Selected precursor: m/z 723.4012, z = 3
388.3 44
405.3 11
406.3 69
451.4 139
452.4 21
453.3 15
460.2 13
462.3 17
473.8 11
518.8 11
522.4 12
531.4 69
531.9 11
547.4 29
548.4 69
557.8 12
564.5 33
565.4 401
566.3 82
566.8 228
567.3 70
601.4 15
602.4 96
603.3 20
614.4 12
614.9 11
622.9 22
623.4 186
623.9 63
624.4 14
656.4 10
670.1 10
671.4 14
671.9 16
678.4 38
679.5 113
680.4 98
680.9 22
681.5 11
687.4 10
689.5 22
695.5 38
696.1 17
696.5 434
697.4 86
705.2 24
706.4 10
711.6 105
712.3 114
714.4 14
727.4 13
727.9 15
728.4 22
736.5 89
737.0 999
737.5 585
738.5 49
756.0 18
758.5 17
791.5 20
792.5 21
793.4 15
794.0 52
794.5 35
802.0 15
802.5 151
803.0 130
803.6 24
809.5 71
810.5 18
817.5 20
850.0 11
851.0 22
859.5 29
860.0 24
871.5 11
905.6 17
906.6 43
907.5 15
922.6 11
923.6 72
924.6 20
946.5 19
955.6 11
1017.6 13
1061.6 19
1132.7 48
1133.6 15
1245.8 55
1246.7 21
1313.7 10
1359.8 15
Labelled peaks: 451.4 (y1) | 565.4 (y2) | 696.5 (y3) | 809.5 (y4) | 923.6 (y5) | 406.3 (b1) | 602.4 (b3) | 689.5 (b4) | 531.4 (b7++) | 1132.7 (b8) | 566.8 (b8++) | 1245.8 (b9) | 623.4 (b9++) | 737.0 (b11++) | 802.5 (b12++) | 859.5 (b13++) | 547.4 (y2-H2O) | 548.4 (y2-NH3) | 678.4 (y3-H2O) | 679.5 (y3-NH3) | 791.5 (y4-H2O) | 792.5 (y4-NH3) | 906.6 (y5-NH3) | 452.4 (y1 13C) | 566.3 (y2 13C) | 603.3 (b3 13C) | 697.4 (y3 13C) | 810.5 (y4 13C) | 907.5 (y5-NH3 13C) | 924.6 (y5 13C) | 1133.6 (b8 13C) | 1246.7 (b9 13C)
Peptide call: [+304.2071]-TPVSQEDALNLMNK[+304.2071]
P(correct): 0.99
PTMs: a TMTpro tag on the N-terminus and a TMTpro tag on K14
Elemental formula: C81[13C]14H160N20[15N]4O30S
Explained intensity: 63%
Bond coverage: 10 of 13
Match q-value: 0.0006
Observed mass: 2167.182 Da

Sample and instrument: The sample material stems from Macaca mulatta. The digesting enzyme was trypsin. The data come from Orbitrap Fusion. Fragments were measured at unit resolution, so match them within 0.5 m/z.